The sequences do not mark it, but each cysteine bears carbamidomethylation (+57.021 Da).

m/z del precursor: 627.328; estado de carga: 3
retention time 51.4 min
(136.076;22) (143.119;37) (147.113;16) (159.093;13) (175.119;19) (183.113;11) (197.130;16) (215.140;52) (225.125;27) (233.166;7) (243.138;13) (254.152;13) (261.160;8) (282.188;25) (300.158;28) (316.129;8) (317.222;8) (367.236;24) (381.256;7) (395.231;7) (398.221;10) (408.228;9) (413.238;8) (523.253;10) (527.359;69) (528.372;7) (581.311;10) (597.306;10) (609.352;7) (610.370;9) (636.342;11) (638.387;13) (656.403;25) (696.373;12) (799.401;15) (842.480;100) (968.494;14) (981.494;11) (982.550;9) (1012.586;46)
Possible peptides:
#1 IFHIVENDLYIDFGGK | 99%
Mods: none; Bonds covered: 9 of 15; Order taken from the database: I1-F2, I4-V5, E6-D8, F13-G15
Assigned peaks: 136.076 imm Y | 147.113 y1 | 233.166 a2 | 261.160 b2 | 398.221 b3 | 408.228 y4 | 523.253 y5 | 610.370 b5 | 636.342 y6 | 799.401 y7 | 968.494 b8
Another precursor seems to contribute: ELGIWEPLAVK, charge 2, m/z 627.86; its peaks: 300.158 b3 | 317.222 y3 | 413.238 b4 | 527.359 y5 | 656.403 y6 | 842.480 y7 | 1012.586 y9

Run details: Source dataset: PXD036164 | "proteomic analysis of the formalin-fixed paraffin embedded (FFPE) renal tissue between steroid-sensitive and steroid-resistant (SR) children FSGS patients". Material from Homo sapiens was analysed. The protease here was trypsin. MS/MS on Q Exactive HF, fragmentation by HCD.